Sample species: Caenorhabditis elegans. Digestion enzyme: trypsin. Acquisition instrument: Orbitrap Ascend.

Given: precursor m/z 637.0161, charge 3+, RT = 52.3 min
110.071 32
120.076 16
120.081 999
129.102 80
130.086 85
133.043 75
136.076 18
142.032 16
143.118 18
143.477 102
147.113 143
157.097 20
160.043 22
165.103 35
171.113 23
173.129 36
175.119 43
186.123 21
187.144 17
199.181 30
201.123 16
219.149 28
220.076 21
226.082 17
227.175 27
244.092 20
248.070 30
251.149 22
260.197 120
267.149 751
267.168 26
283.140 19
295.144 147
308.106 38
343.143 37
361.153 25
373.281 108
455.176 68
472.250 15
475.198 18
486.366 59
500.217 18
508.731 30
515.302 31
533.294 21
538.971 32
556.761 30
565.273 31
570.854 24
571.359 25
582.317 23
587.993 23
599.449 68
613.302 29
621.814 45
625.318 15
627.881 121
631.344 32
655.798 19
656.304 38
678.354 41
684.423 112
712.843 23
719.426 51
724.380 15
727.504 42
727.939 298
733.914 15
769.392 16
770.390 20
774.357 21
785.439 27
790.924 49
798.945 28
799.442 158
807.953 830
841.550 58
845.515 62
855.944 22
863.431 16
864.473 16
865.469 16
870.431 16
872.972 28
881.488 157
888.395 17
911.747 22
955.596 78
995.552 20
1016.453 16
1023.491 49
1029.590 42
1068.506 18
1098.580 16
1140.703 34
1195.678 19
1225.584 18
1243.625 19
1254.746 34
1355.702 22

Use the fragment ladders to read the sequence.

A precursor at m/z 637.0161 with charge 3+ means a neutral mass of 1908.026 Da.

y-ion series, C-terminus onward, starting at 19.018 (water plus a proton):
y1 147.113: +128.095 = K
y2 260.197: +113.084 = L/I
y3 373.281: +113.084 = L/I
y4 486.366: +113.085 = L/I
y5 599.449: +113.083 = L/I
y6 727.504: +128.055 = Q
y7 841.550: +114.046 = N
y8 955.596: +114.046 = N
y9 1140.703: +185.107 = K(+57.02)
y10 1254.746: +114.043 = N
Difference between MH+ and the last y ion: 654.29 = an unread stretch

b ions, from the N-terminus, starting at a proton (1.007):
b2 295.144: +294.137 = a mass that would fit F + F
b3 455.176: +160.032 = C(+57.02)

Between the cleavages of b 455.176 and y 1254.746, by the precursor mass: 200.12 = perhaps L/I + S, or T + V (order unknown)

From these steps alone: {294.137}C(cam){200.12}NK(cam)NNQLLLLK. Leu and Ile weigh the same, so both are written L.

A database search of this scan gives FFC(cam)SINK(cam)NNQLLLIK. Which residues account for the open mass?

The gap of 294.137 is FF, calculated 294.137.
The gap of 200.12 is SI, calculated 200.116.
Whole peptide: calculated 1908.029 Da, measured 1908.026.

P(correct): 0.90
Marked peaks: [(120.081, "imm. F"), (129.102, "y1-18"), (130.086, "y1-17"), (133.043, "imm. C(cam)"), (147.113, "y1"), (173.129, "SI-28 internal"), (187.144, "y3^2+"), (199.181, "LL-28 internal"), (201.123, "SI internal"), (220.076, "C(cam)S-28 internal"), (227.175, "LL internal"), (248.070, "C(cam)S internal"), (260.197, "y2"), (267.149, "a2"), (295.144, "b2"), (308.106, "FC(cam) internal"), (343.143, "C(cam)SI-18 internal"), (361.153, "C(cam)SI internal"), (373.281, "y3"), (455.176, "b3"), (475.198, "C(cam)SIN internal"), (486.366, "y4"), (538.971, "y13^3+"), (570.854, "y9^2+"), (571.359, "y9^2+ isotope"), (587.993, "y14^3+"), (599.449, "y5"), (627.881, "y10^2+"), (631.344, "prec-17^3+"), (655.798, "b10^2+"), (684.423, "y11^2+"), (719.426, "y12-17^2+"), (727.504, "y6"), (727.939, "y12^2+"), (798.945, "y13-18^2+"), (799.442, "y13-17^2+"), (807.953, "y13^2+"), (841.550, "y7"), (872.972, "b14-18^2+"), (881.488, "y14^2+"), (955.596, "y8"), (1140.703, "y9"), (1254.746, "y10")]